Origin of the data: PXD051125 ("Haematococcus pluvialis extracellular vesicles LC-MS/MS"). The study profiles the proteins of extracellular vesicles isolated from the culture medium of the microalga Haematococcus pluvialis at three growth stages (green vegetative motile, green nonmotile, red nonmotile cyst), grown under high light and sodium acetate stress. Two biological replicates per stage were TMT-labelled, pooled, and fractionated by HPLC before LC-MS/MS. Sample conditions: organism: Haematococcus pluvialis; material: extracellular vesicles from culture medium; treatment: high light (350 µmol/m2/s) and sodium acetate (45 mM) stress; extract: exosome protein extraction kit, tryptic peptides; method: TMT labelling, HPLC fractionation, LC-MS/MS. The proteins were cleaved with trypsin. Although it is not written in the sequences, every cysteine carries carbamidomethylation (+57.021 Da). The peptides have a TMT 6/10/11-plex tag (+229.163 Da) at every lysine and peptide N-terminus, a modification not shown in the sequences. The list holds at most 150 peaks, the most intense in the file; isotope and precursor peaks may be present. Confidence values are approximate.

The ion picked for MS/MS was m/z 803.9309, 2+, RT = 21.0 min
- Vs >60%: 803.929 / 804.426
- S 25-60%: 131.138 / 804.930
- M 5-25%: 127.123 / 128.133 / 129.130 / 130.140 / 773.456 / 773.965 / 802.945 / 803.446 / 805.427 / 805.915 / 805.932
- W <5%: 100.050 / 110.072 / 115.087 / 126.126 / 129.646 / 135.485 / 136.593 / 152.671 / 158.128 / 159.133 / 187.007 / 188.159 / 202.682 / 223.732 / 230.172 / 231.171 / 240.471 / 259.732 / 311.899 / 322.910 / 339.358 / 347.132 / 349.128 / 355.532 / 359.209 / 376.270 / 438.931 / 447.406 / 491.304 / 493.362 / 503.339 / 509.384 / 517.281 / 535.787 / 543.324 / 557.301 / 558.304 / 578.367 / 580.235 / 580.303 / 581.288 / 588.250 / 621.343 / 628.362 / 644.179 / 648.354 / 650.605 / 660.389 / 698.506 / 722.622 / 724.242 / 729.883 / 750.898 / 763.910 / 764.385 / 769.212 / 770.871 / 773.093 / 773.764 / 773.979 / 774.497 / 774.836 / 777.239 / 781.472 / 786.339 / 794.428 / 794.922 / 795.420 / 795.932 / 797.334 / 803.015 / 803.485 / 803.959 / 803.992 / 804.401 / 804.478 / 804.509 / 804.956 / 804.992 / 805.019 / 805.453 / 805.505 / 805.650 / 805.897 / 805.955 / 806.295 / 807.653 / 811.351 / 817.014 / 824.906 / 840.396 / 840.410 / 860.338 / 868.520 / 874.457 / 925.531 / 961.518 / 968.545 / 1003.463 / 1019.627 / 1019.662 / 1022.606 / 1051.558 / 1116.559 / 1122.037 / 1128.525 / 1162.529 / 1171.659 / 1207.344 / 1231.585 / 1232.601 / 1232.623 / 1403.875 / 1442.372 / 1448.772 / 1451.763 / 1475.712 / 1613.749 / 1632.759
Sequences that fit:
1. EASEGHYIDK	0.90
PTMs: only the fixed ones
Elemental formula: C65[13C]8H113N15[15N]2O23
Calculated mass: 1605.8404 Da
Matched intensity: 39%
Bonds covered: 7 of 9
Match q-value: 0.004
Neutral mass: 1605.847 Da
Assigned peaks: 110.072 is immonium H | 126.126 is tag reporter | 127.123 is tag reporter | 128.133 is tag reporter | 129.130 is tag reporter | 130.140 is tag reporter | 131.138 is tag reporter | 230.172 is tag ion | 359.209 is b1 | 376.270 is y1 | 491.304 is y2 | 517.281 is b3 | 580.303 is y8-H2O 2+ | 803.929 is parent 2+ | 840.410 is b6 | 961.518 is y6 | 1003.463 is b7 | 1116.559 is b8 | 1231.585 is b9